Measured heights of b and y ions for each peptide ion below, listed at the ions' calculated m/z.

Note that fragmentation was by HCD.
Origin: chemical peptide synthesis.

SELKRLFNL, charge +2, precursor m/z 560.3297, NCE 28
132.102; 5.0 y1
217.082; 61.0 b2
246.145; 21.0 y2
330.166; 8.0 b3
364.227; 2.0 b6^2
393.213; 5.0 y3
395.750; 9.0 y6^2
437.761; 12.0 b7^2
452.292; 100.0 y7^2
494.782; 34.0 b8^2
506.297; 2.0 y4
516.814; 10.0 y8^2
614.362; 11.0 b5
662.398; 25.0 y5
727.446; 12.0 b6
790.493; 33.0 y6
874.515; 22.0 b7
903.577; 32.0 y7
988.557; 4.0 b8

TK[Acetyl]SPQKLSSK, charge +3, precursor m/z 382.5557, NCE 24
147.113; 8.0 y1
217.634; 2.0 y4^2
234.145; 5.0 y2
272.160; 20.0 b2
281.682; 5.0 y5^2
321.177; 15.0 y3
345.711; 1.0 y6^2
359.193; 16.0 b3
394.237; 26.0 y7^2
413.245; 1.0 b7^2
434.261; 26.0 y4
437.753; 100.0 y8^2
456.245; 1.0 b4
522.806; 40.0 y9^2
562.356; 12.0 y5
584.304; 5.0 b5
690.414; 4.0 y6
712.399; 1.0 b6
787.467; 8.0 y7

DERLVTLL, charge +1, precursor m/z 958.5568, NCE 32
245.077; 7.0 b2
401.178; 18.0 b3
514.262; 5.0 b4
613.330; 7.0 b5
714.378; 3.0 b6
714.487; 18.0 y6
827.462; 9.0 b7
843.530; 100.0 y7

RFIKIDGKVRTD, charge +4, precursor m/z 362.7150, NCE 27
134.045; 4.0 y1
235.092; 5.0 y2
245.635; 4.0 y4^2
273.182; 2.0 b4^2
301.835; 3.0 y8^3
304.177; 41.0 b2
309.682; 6.0 y5^2
320.199; 3.0 b8^3
329.724; 10.0 b5^2
338.193; 100.0 y6^2
344.533; 2.0 y9^3
353.222; 2.0 b9^3
382.228; 1.0 y10^3
387.237; 51.0 b6^2
391.194; 37.0 y3
395.706; 46.0 y7^2
405.256; 4.0 b10^3
415.748; 7.0 b7^2
417.261; 47.0 b3
438.938; 2.0 b11^3
452.248; 43.0 y8^2
479.795; 13.0 b8^2
490.262; 89.0 y4
516.296; 25.0 y9^2
529.329; 1.0 b9^2
545.356; 28.0 b4
618.357; 2.0 y5
658.440; 3.0 b5
675.378; 12.0 y6
790.405; 13.0 y7
903.489; 2.0 y8

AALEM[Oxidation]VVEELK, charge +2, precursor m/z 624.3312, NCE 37
143.081; 62.0 b2
147.113; 55.0 y1
256.166; 38.0 b3
260.197; 80.0 y2
385.208; 15.0 b4
389.239; 37.0 y3
432.231; 7.0 y7^2
518.282; 90.0 y4
532.244; 7.0 b5
617.350; 100.0 y5
631.312; 6.0 b6
716.419; 93.0 y6
863.454; 60.0 y7
992.497; 52.0 y8
1105.581; 12.0 y9

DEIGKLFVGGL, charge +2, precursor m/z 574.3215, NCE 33
132.102; 46.0 y1
189.123; 36.0 y2
245.077; 100.0 b2
246.145; 22.0 y3
345.213; 9.0 y4
358.161; 7.0 b3
415.182; 2.0 b4
452.287; 3.0 y9^2
492.282; 6.0 y5
543.277; 3.0 b5
605.366; 2.0 y6
656.361; 7.0 b6
733.461; 5.0 y7
790.482; 47.0 y8
803.430; 9.0 b7
902.498; 5.0 b8
903.566; 21.0 y9
959.520; 2.0 b9
1016.541; 3.0 b10

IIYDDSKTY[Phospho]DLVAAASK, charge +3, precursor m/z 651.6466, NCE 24
147.113; 1.0 y1
227.175; 20.0 b2
234.145; 1.0 y2
305.182; 1.0 y3
376.219; 1.0 y4
447.256; 3.0 y5
546.325; 2.0 y6
659.409; 1.0 y7
667.324; 5.0 y12^2
724.837; 5.0 y13^2
774.436; 1.0 y8
782.351; 9.0 y14^2
863.882; 100.0 y15^2
920.424; 12.0 y16^2

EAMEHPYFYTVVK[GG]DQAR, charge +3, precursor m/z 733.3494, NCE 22
175.119; 10.0 y1
201.087; 6.0 b2
246.156; 8.0 y2
332.127; 3.0 b3
366.193; 19.0 y5^2
374.215; 14.0 y3
415.728; 58.0 y6^2
461.170; 3.0 b4
465.262; 25.0 y7^2
489.242; 53.0 y4
503.210; 3.0 b8^2
515.786; 16.0 y8^2
584.742; 10.0 b9^2
597.317; 8.0 y9^2
598.229; 12.0 b5
635.266; 29.0 b10^2
684.800; 10.0 b11^2
731.379; 100.0 y5
734.334; 10.0 b12^2
800.910; 25.0 y12^2
830.448; 95.0 y6
855.403; 10.0 b13^2
858.345; 3.0 b7
869.439; 13.0 y13^2
912.917; 7.0 b14^2
929.516; 27.0 y7
933.960; 7.0 y14^2
976.946; 3.0 b15^2
999.481; 8.0 y15^2
1005.413; 18.0 b8
1012.465; 4.0 b16^2
1030.564; 18.0 y8
1168.477; 15.0 b9
1193.627; 2.0 y9
1269.525; 22.0 b10
1368.593; 18.0 b11
1467.661; 8.0 b12

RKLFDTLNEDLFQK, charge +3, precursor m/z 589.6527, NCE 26
147.113; 15.0 y1
273.182; 2.0 b4^2
275.171; 13.0 y2
285.203; 1.0 b2
330.695; 17.0 b5^2
381.219; 19.0 b6^2
390.200; 1.0 y6^2
398.287; 5.0 b3
422.240; 18.0 y3
437.761; 47.0 b7^2
447.222; 12.0 y7^2
494.782; 17.0 b8^2
503.764; 7.0 y8^2
535.324; 18.0 y4
545.356; 4.0 b4
554.288; 3.0 y9^2
559.304; 18.0 b9^2
616.817; 32.0 b10^2
650.351; 34.0 y5
660.383; 25.0 b5
673.359; 15.0 b11^2
746.893; 9.0 b12^2
761.430; 18.0 b6
779.393; 43.0 y6
810.923; 10.0 b13^2
874.515; 17.0 b7
893.436; 100.0 y7
988.557; 3.0 b8
1006.520; 12.0 y8
1107.568; 6.0 y9
1222.595; 1.0 y10

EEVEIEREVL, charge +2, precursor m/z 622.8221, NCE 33
132.102; 13.0 y1
231.170; 3.0 y2
259.092; 54.0 b2
358.161; 8.0 b3
487.203; 4.0 b4
516.314; 17.0 y4
645.357; 52.0 y5
758.441; 82.0 y6
885.431; 6.0 b7
887.483; 100.0 y7
986.552; 69.0 y8
1014.474; 17.0 b8
1113.542; 4.0 b9
1115.594; 3.0 y9

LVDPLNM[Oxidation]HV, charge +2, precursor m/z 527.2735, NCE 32
118.086; 7.0 y1
213.160; 38.0 b2
255.145; 18.0 y2
315.157; 2.0 y5^2
328.187; 20.0 b3
363.684; 34.0 y6^2
402.181; 11.0 y3
421.197; 11.0 y7^2
425.239; 3.0 b4
516.224; 26.0 y4
629.308; 15.0 y5
726.360; 100.0 y6
841.387; 51.0 y7
940.456; 7.0 y8

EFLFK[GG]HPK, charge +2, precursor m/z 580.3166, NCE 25
147.113; 4.0 y1
244.166; 62.0 y2
277.118; 58.0 b2
381.224; 34.0 y3
385.719; 21.0 y5^2
390.202; 22.0 b3
442.261; 70.0 y6^2
515.795; 28.0 y7^2
537.271; 3.0 b4
623.362; 60.0 y4
770.431; 100.0 y5
779.409; 7.0 b5
883.515; 72.0 y6
916.468; 29.0 b6
1013.520; 4.0 b7